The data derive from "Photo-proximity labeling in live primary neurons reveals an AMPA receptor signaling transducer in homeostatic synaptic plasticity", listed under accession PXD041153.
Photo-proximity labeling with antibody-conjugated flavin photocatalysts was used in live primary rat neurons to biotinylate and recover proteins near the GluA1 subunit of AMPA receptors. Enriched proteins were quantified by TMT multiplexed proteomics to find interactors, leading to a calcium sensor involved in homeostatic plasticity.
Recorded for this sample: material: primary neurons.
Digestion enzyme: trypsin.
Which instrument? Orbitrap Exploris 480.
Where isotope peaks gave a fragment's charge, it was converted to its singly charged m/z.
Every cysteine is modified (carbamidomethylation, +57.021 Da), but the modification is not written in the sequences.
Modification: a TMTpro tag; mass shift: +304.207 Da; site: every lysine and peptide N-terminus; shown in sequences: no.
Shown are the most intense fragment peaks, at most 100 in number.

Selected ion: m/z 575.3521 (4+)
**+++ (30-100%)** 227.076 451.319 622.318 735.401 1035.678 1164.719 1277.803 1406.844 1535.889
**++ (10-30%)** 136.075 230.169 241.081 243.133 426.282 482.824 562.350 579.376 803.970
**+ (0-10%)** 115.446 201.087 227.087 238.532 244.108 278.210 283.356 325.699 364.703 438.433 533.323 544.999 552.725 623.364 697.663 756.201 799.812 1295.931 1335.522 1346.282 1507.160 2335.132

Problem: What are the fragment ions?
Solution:
201.087,int. AE
243.133,int. EL
426.282,b2++
451.319,y1+
482.824,b3++
562.350,y2-NH3+
579.376,y2+
803.970,b9++
1035.678,b4+
1164.719,b5+
1277.803,b6+
1406.844,b7+
1535.889,b8+

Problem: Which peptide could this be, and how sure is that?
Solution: NKLAELEEALQK (confidence 99%)

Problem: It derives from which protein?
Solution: Keratin, type II cytoskeletal 5 (KRT5, P13647, Homo sapiens), residues 430 to 441.

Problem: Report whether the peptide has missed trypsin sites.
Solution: Yes; the enzyme missed 1, after K2.

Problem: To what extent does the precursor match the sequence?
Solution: Taking 575.3517 as the calculated m/z, the error equals +0.7 ppm.

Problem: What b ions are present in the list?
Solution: b2, b3, b4, b5, b6, b7, b8 and b9.